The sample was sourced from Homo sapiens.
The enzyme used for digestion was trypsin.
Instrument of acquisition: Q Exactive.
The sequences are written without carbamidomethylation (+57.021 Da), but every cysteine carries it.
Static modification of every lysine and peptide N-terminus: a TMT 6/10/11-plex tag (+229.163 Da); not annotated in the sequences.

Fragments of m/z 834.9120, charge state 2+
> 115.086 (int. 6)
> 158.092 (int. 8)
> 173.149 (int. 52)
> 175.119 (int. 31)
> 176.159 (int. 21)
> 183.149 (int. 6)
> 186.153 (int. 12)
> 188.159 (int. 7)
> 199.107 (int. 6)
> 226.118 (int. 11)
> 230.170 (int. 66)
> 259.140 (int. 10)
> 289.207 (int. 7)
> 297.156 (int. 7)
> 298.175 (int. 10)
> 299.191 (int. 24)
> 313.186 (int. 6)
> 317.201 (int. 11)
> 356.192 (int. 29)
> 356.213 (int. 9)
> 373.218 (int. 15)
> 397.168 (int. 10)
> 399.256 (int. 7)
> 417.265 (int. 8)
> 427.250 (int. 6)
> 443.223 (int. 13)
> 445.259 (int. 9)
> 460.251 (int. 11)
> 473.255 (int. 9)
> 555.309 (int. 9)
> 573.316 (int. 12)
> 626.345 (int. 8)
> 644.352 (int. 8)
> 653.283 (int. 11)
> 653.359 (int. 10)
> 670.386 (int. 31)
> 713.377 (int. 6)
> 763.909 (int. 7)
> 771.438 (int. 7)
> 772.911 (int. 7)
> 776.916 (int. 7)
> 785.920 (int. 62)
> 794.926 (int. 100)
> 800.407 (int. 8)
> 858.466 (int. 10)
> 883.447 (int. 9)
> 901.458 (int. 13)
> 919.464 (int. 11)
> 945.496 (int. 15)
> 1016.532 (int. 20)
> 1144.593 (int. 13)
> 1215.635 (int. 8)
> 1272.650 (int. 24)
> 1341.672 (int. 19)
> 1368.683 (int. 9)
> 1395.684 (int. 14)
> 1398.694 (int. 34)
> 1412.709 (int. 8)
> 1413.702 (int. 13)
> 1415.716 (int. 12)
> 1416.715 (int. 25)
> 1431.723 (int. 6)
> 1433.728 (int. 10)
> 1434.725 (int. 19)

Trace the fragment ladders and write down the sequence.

Since the precursor at m/z 834.9120 has charge 2+, its neutral mass is 1667.809 Da.

y series read C-terminus first; origin at water plus a proton (19.018):
y1 175.119: +156.101 = R
y3 373.218: +198.099 = a mass that would fit P + T
y4 460.251: +87.033 = S
y6 670.386: +210.135 = a mass that would fit L/I + P
y7 771.438: +101.052 = T
y8 858.466: +87.028 = S
y9 945.496: +87.030 = S
y10 1016.532: +71.036 = A
y11 1144.593: +128.061 = Q
y12 1215.635: +71.042 = A
y13 1272.650: +57.015 = G
Intact peptide (MH+) less the final y ion: 396.17 = S(+79.97) with the terminal +229.16

In the b series, reading runs from the N-terminus and begins at a proton (1.007):
b1 397.168: +396.161 = S(+79.97) with the terminal +229.16
b 653.283: +256.115 = possibly Q + Q

These steps get as far as S[+79.9663]GAQASST[210.135 Da]S[198.099 Da]R, leaving the gaps open.

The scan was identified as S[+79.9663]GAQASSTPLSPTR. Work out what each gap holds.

- PL: calculated 210.137, observed 210.135
- PT: calculated 198.100, observed 198.099
Calculated mass 1667.808 Da; observed 1667.809 Da.

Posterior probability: 0.99
Fragment assignments: 230.170 tag ion, 785.920 p-H3PO4++, 670.386 y6+, 175.119 y1+, 356.192 y3-NH3+, 1272.650 y13+, 1016.532 y10+, 373.218 y3+, 945.496 y9+, 1144.593 y11+, 443.223 y4-NH3+, 901.458 b8-H3PO4+, 653.283 b4+, 460.251 y4+, 397.168 b1+, 653.359 y6-NH3+, 259.140 y2-NH3+, 298.175 internal PLS, 858.466 y8+, 473.255 y9++, 555.309 b4-H3PO4+, 356.213 b2-H3PO4+, 1215.635 y12+, 626.345 b5-H3PO4+, 158.092 y1-NH3+, 800.407 b7-H3PO4+, 771.438 y7+, 427.250 b3-H3PO4+, 199.107 internal TP, 713.377 b6-H3PO4+